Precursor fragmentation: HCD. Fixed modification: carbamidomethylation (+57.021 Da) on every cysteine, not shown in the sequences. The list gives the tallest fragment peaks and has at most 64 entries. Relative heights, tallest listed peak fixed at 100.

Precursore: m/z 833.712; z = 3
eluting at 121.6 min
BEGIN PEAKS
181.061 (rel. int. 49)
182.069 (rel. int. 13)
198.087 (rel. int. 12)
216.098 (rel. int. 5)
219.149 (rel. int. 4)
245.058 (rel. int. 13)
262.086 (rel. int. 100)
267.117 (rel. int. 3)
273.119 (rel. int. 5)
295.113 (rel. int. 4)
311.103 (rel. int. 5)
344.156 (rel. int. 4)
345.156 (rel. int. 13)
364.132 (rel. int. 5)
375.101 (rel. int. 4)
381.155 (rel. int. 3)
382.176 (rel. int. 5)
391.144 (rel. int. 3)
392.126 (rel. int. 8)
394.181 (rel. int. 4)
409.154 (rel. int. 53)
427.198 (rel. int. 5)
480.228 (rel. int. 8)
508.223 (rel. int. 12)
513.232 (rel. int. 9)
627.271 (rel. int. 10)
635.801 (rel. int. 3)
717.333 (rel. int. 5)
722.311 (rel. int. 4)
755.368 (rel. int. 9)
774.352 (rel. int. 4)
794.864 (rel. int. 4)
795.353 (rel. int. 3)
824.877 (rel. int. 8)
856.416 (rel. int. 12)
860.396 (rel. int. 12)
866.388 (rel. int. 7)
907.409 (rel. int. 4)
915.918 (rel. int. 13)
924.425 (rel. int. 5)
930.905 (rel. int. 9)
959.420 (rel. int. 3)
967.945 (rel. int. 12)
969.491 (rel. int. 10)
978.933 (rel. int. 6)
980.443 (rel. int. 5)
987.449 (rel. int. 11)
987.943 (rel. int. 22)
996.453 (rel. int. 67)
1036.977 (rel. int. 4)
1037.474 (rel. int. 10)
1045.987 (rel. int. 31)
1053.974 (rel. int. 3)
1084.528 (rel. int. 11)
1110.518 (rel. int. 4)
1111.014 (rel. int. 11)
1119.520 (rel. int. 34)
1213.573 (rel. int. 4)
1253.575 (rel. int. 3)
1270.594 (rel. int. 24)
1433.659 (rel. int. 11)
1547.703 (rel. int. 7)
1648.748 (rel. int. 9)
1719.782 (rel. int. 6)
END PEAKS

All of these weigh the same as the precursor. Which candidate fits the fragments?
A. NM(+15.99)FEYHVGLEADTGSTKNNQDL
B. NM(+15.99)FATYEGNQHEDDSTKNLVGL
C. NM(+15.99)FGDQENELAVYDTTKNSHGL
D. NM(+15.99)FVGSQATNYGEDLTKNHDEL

Answer: D

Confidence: very high
Explained peaks:
m/z 198.09: b2-CH4SO
m/z 216.10: int(SQ)
m/z 245.06: b2-NH3
m/z 262.09: b2
m/z 267.12: int(M(+15.99)F-CO)
m/z 273.12: int(GSQ)
m/z 295.11: int(M(+15.99)F)
m/z 344.16: int(GSQA)
m/z 345.16: b3-CH4SO
m/z 381.16: a3
m/z 391.14: b3-H2O
m/z 392.13: b3-NH3
m/z 394.18: int(M(+15.99)FV)
m/z 409.15: b3
m/z 480.23: a4
m/z 508.22: b4
m/z 513.23: y4
m/z 627.27: y5
m/z 635.80: y11++
m/z 717.33: y12++
m/z 755.37: y6
m/z 774.35: y13++
m/z 824.88: y14++
m/z 856.42: y7
m/z 860.40: y15++
m/z 915.92: y16-NH3++
m/z 924.43: y16++
m/z 959.42: y17-NH3++
m/z 967.95: y17++
m/z 969.49: y8
m/z 987.45: y18-H2O++
m/z 987.94: y18-NH3++
m/z 996.45: y18++
m/z 1036.98: y19-H2O++
m/z 1037.47: y19-NH3++
m/z 1045.99: y19++
m/z 1053.97: b19-NH3++
m/z 1084.53: y9
m/z 1110.52: y20-H2O++
m/z 1111.01: y20-NH3++
m/z 1119.52: y20++
m/z 1213.57: y10
m/z 1253.58: y11-NH3
m/z 1270.59: y11
m/z 1433.66: y12
m/z 1547.70: y13
m/z 1648.75: y14
m/z 1719.78: y15